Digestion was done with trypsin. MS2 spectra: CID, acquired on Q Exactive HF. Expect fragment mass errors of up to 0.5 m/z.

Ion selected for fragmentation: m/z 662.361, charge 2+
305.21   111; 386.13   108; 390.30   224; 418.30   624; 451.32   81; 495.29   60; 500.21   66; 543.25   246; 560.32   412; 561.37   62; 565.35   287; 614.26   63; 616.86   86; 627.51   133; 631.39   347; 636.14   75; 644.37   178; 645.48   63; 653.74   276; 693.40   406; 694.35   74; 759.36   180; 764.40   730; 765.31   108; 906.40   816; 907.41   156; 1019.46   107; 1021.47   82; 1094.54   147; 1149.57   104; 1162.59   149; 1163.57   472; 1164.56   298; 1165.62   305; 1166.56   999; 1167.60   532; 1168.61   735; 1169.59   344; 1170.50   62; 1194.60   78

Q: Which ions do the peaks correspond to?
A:
- a1, 390.30
- b1, 418.30
- y4-NH3, 543.25
- y4, 560.32
- y4 iso1, 561.37
- b2, 565.35
- y5-NH3, 614.26
- y5, 631.39
- b3, 693.40
- b3 iso1, 694.35
- y6, 759.36
- b4, 764.40
- b4 iso1, 765.31
- y7, 906.40
- y7 iso1, 907.41
- b6, 1021.47
- b7, 1149.57

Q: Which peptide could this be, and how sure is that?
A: (+304.21)-LFQAPC(+57.02)QR
Posterior probability: 0.99